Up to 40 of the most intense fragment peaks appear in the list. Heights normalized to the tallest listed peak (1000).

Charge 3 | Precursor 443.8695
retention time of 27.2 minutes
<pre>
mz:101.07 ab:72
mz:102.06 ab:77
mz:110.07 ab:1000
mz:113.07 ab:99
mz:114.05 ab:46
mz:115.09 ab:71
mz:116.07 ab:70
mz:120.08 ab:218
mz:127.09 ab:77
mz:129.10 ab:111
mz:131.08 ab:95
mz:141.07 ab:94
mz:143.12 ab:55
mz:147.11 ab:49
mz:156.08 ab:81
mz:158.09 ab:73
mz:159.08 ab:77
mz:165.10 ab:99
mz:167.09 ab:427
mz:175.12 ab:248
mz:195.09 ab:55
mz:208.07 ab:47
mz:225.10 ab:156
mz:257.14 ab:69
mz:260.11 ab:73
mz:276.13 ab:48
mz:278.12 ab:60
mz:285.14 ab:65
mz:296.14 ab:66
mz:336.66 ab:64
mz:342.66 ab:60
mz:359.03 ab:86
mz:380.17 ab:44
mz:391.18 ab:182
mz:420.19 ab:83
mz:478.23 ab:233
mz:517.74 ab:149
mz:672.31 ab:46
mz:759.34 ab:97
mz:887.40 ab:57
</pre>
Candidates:
1. ASHFQSH[Carbamidomethyl]SSER (90%)
Chemical formula: C54H80N20O20
Theoretical neutral mass: 1328.5858 Da
Mass error: +0.7 ppm
Backbone bonds with an ion: 8 of 10
Source protein: Filaggrin-2 (FLG2, Q5D862)
Residues: 2325-2335
Species: Homo sapiens
Neutral mass: 1328.587 Da
Order not shown by the fragments: S8-E10
Peak identities:
110.07	Imm-H
175.12	y1
478.23	y4
120.08	Imm-F
391.18	y9^3
225.10	int. SH
517.74	y8^2
759.34	y6
131.08	a2
141.07	b2-18
420.19	y10^3
159.08	b2
102.06	Imm-E
158.09	y1-17
101.07	Imm-Q
257.14	int. HF-28
296.14	b3
285.14	int. HF
336.66	y5^2
278.12	b3-18
887.40	y7
276.13	int. FQ
672.31	y5
380.17	y6^2

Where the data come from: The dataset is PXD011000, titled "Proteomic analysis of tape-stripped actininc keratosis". Material from Homo sapiens was analysed. Experimental condition: material: skin stratum corneum (tape strip); clinical group: normal skin. enzyme=trypsin. Precursors were fragmented using HCD; instrument: Q Exactive.